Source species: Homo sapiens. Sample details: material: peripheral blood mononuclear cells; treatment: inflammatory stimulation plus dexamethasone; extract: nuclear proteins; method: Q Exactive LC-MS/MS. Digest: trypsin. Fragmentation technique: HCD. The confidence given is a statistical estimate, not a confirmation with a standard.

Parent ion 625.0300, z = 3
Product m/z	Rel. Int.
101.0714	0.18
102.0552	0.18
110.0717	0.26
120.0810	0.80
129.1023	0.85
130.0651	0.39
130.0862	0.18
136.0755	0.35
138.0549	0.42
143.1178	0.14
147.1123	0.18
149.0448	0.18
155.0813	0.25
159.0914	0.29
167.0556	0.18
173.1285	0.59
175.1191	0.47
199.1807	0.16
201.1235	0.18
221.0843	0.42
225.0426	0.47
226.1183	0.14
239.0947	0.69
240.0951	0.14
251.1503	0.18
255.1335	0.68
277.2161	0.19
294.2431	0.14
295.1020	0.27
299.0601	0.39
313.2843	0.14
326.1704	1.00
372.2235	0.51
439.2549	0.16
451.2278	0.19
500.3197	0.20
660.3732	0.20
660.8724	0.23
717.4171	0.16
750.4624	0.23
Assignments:
y1 147.1123
y4 372.2235
y5 500.3197
y7 750.4624
y13++ 660.8724
y14++ 717.4171
y1-H2O 129.1023
y1-NH3 130.0862
y2-NH3 201.1235
immonium H 110.0717
Peptide candidates:
1) LAAAILGGVDQ[Deamidated]IHIKPGAK [80%]
2) LAAAILGGVDQIHIKPGAK isolated at M+1 [10%]
A deamidated peptide is hard to tell from a heavier isotope of the unmodified one.